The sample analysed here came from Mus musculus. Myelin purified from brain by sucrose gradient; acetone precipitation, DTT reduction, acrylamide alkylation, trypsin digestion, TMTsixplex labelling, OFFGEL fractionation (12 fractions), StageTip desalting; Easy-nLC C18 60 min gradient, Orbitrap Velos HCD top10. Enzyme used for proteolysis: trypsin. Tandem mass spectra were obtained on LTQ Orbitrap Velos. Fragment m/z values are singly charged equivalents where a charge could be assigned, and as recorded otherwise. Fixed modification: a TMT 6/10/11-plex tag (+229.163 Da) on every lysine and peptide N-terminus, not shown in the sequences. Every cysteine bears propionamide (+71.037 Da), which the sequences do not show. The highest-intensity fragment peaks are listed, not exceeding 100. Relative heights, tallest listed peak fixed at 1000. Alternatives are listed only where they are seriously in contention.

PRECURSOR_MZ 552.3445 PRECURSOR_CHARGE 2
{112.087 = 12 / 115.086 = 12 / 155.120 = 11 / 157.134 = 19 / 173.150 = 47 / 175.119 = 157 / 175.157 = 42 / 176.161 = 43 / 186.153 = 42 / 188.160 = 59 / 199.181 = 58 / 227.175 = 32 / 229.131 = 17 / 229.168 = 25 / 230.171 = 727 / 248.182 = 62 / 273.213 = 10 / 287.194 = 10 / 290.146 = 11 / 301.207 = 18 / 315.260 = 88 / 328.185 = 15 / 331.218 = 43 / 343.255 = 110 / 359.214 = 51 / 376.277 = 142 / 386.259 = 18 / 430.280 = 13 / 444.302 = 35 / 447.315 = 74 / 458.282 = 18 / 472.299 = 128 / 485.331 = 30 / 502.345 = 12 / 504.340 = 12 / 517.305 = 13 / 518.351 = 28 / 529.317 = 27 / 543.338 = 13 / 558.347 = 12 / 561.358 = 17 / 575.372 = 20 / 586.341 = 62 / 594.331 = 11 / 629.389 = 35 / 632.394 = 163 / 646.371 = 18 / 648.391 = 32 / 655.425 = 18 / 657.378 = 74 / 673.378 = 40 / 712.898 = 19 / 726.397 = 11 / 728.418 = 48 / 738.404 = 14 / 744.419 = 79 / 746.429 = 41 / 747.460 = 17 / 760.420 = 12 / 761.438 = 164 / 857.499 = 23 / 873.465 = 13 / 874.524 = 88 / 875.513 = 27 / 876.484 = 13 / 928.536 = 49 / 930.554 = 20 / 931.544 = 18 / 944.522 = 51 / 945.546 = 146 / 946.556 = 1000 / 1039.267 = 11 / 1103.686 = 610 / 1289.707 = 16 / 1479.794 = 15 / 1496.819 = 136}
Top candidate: LEGGAAK
Certainty: 99%
Formula: C43[13C]8H88N10[15N]2O14
Error: -0.7 ppm
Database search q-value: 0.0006
Species: Mus musculus
Order not fixed by the main ion series: none
Explained peaks:
376.277,y1
447.315,y2
518.351,y3
575.372,y4
632.394,y5
761.438,y6
343.255,b1
472.299,b2
529.317,b3
586.341,b4
657.378,b5
728.418,b6
558.347,y4-NH3
315.260,a1
444.302,a2
543.338,parent-H2O 2+
1103.686,parent
230.171,intact tag